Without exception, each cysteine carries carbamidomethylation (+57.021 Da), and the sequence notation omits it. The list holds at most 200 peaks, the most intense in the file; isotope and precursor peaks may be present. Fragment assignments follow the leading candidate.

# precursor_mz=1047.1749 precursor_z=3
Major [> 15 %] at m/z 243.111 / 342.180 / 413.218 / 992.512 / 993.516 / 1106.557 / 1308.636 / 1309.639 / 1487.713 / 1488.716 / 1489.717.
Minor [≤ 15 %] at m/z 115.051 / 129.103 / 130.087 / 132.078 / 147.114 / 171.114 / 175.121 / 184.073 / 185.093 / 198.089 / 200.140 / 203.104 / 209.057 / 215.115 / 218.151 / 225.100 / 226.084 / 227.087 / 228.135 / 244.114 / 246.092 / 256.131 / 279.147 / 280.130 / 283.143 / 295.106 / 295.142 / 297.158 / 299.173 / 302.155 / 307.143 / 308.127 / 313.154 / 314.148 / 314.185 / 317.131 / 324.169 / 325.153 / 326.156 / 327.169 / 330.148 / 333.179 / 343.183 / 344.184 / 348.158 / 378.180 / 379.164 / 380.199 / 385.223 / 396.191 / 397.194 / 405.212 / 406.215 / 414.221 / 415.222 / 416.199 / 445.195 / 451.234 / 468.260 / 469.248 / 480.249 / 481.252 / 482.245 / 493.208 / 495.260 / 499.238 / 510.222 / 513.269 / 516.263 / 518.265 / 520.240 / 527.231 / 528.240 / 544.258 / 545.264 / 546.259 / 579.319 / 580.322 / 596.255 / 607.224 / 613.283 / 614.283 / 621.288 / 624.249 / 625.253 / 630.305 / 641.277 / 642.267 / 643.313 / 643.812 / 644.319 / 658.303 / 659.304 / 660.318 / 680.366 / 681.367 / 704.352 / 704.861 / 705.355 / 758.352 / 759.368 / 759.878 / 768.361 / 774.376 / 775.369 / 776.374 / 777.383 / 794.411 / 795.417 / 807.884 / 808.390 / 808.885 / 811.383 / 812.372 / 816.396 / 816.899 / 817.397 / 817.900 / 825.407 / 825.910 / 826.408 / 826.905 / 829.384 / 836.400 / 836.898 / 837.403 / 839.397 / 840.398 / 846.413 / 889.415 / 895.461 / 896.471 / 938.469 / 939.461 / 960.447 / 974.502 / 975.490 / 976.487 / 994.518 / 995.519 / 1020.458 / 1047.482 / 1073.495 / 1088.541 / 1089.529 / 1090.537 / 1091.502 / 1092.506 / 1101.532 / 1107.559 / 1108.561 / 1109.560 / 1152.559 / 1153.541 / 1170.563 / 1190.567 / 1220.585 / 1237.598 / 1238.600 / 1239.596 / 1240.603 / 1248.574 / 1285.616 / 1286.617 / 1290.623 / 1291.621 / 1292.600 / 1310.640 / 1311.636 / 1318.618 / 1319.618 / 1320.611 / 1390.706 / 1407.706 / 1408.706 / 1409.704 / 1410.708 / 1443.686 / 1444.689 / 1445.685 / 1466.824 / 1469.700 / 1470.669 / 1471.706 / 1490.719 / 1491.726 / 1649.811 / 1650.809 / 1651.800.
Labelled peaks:
y_1-H2O 129.103
y_1-NH3 130.087
y_1 147.114
internal-IG 171.114
y_2-H2O 200.140
internal-NQ-CO 215.115
y_2 218.151
internal-QV 228.135
internal-NQ 243.111
internal-NQ 13C 244.114
internal-MN 246.092
internal-NPT-H2O 295.142
internal-QVA 299.173
b_3-H2O 302.155
internal-NPT 313.154
internal-AKN 314.185
internal-AMN 317.131
y_3 333.179
internal-NQV 342.180
internal-NQV 13C 343.183
internal-NQV 13C2 344.184
internal-AAKN 385.223
internal-NQVA 413.218
internal-NQVA 13C 414.221
internal-NQVA 13C2 415.222
internal-VAMN 416.199
y_4 480.249
y_4 13C 481.252
internal-PTNTV 513.269
y_5 579.319
y_5 13C 580.322
y_6 680.366
y_6 13C 681.367
y_13 2+ 704.352
y_7 794.411
y_7 13C 795.417
y_15-H2O 2+ 816.396
y_15-NH3 2+ 816.899
y_15-NH3 2+ 13C 817.397
y_15-NH3 2+ 13C2 817.900
y_15 2+ 825.407
y_15 2+ 13C 825.910
y_15 2+ 13C2 826.408
y_15 2+ 13C3 826.905
y_8 895.461
y_8 13C 896.471
y_9-H2O 974.502
y_9-NH3 975.490
y_9-NH3 13C 976.487
y_9 992.512
y_9 13C 993.516
y_9 13C2 994.518
y_9 13C3 995.519
y_10-H2O 1088.541
y_10-NH3 1089.529
y_10-NH3 13C 1090.537
y_10 1106.557
y_10 13C 1107.559
y_10 13C2 1108.561
y_10 13C3 1109.560
y_11 1237.598
y_11 13C 1238.600
y_11 13C2 1239.596
y_11 13C3 1240.603
y_12 1308.636
y_12 13C 1309.639
y_12 13C2 1310.640
y_12 13C3 1311.636
y_13 1407.706
y_13 13C 1408.706
y_13 13C2 1409.704
y_13 13C3 1410.708
y_15 1649.811
y_15 13C 1650.809
y_15 13C2 1651.800
Assignment: AFTDTERLIGDAAKNQVAMNPTNTVFDAK with an M+1 precursor, probability 55%; alternatively AFTDTERLIGDAAKN[Deamidated]QVAMNPTNTVFDAK, probability 15%; alternatively AFTDTER[Deamidated]LIGDAAKNQVAMNPTNTVFDAK, probability 10%; alternatively AFTDTERLIGDAAKNQ[Deamidated]VAMNPTNTVFDAK, probability 5%
Protein match: Heat shock cognate 71 kDa protein (HSPA8, P11142)
Location: 43-71
Precursor neutral mass: 3138.503 Da (M+1 peak)

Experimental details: The sample comes from Homo sapiens. The method of fragmentation was HCD.